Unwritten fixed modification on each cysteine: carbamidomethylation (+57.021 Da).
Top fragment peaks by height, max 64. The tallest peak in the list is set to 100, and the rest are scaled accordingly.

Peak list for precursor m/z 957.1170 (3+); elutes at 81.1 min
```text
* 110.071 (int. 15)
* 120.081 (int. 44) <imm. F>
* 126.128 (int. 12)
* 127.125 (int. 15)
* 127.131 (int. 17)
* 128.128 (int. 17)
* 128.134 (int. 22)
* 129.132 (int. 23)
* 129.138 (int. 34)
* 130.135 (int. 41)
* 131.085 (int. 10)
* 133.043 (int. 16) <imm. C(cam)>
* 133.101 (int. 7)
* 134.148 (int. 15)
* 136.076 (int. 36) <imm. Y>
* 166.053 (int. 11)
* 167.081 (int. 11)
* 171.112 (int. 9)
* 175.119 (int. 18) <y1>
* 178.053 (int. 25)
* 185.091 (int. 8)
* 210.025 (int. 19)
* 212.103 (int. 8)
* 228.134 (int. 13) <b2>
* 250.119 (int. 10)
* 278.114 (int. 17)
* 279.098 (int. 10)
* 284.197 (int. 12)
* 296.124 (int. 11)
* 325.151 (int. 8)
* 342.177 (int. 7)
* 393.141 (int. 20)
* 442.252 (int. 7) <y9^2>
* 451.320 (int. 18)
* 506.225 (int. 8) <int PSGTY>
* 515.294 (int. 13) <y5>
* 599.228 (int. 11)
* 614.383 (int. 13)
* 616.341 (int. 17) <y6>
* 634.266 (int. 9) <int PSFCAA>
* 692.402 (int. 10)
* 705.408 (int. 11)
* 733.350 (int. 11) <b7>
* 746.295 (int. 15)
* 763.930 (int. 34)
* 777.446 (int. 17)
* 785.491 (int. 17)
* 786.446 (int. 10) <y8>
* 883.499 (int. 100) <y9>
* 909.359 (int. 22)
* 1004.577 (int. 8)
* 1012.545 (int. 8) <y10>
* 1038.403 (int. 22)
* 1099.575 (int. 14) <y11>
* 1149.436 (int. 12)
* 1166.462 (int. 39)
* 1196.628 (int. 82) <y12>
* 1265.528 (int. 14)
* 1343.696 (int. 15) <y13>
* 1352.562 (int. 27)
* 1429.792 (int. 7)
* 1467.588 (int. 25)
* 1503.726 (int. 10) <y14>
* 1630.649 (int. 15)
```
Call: INPSGTYPSFCAACFPSEPGLTGPSVR
Conf.: 0.90
Mods: only the fixed ones; Theoretical neutral mass: 2868.3211 Da; Precursor error: +2.8 ppm; Matched intensity: 36%; Bonds covered: 12 of 26; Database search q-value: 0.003; Protein's organism: Mus musculus

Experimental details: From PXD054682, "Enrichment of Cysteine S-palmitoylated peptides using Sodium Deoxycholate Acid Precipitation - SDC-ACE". The study's record names Acyrthosiphon pisum and Mus musculus. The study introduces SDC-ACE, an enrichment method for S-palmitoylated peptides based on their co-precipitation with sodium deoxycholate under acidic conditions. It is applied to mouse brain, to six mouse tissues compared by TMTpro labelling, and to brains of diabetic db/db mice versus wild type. Sample conditions: material: tissue membrane protein fraction (pooled TMT mix of six tissues); tmt channels: kidney, heart, brain, liver, brown adipose tissue, white adipose tissue (2 replicates each), tissue mixture; extract: SDC-ACE enriched de-palmitoylated peptides; method: TMTpro labelling, high pH RP fractionation, Orbitrap Exploris 480, HCD; fraction: high pH fraction 01. The sample was digested using trypsin. Fragmentation = HCD.